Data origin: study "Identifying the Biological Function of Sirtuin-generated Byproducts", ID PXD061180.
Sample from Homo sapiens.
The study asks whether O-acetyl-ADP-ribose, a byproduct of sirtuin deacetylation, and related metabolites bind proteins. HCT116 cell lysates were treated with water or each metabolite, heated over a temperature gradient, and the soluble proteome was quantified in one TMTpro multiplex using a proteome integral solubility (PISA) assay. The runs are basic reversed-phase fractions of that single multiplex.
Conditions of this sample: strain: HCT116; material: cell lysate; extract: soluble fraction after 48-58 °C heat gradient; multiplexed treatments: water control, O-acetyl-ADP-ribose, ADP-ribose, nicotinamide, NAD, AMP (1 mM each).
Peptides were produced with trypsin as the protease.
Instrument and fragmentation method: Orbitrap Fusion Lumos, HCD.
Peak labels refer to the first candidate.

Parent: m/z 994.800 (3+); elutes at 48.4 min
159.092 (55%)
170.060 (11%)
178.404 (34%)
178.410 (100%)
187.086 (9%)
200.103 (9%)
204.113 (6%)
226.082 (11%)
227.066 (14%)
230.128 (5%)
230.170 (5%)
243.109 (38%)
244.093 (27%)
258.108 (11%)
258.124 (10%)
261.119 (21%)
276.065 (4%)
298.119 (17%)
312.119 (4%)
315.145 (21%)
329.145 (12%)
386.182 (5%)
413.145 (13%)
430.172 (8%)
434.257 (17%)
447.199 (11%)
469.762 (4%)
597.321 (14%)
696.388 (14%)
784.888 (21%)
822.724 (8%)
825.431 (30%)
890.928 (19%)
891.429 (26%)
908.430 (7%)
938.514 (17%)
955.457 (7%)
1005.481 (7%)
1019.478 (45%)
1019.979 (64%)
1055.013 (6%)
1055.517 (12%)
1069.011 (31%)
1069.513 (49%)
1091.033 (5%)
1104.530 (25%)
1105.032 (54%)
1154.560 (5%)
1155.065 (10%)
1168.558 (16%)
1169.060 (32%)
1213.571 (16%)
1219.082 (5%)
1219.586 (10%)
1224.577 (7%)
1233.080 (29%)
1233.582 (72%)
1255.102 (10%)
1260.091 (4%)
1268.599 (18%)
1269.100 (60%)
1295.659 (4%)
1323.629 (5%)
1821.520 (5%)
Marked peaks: y2 +QN 261.12 | y3 +W 447.20 | b1 +(tmtpro)-E 434.26 | b2 +Y 597.32 | b3 +V 696.39 | b4 +E 825.43 | b5 +L 938.51 | b7 +C(cam)D 1213.57 | b11++ 784.89 | b13++ +PD 890.93 | b15++ +QE 1019.48 | b16++ +V 1069.01 | b17++ +A 1104.53 | b18++ +Q 1168.56 | b19++ +E 1233.08 | b20++ +A 1268.60 | y2-H2O 243.11 | y2-NH3 244.09 | y3-NH3 430.17 | b19-NH3++ 1224.58 | b20-NH3++ 1260.09 | internal AAG 200.10 | internal DAA 258.11 | internal AQE 329.15 | internal AWQ 386.18 | immonium W 159.09 | b13++ M+1 891.43 | b15++ M+1 1019.98 | b16++ M+1 1069.51 | b17++ M+1 1105.03 | b18++ M+1 1169.06 | b19++ M+1 1233.58
Ranking:
#1 (tmtpro)-EYVELC(cam)DAAGRPDQEVAQEAWQN (prob. 99%)
PTMs: a TMTpro tag on the N-terminus and carbamidomethylation on C6; Formula: C121[13C]7H193N33[15N]2O45S; Intensity explained: 65%; From protein: Ubiquitin carboxyl-terminal hydrolase 11 (USP11, P51784); Position in protein: 423-445; Termini: one end was not made by the enzyme; Order not fixed by the main ion series: C6-D7, A8-R11, P12-D13, Q14-E15, Q22-N23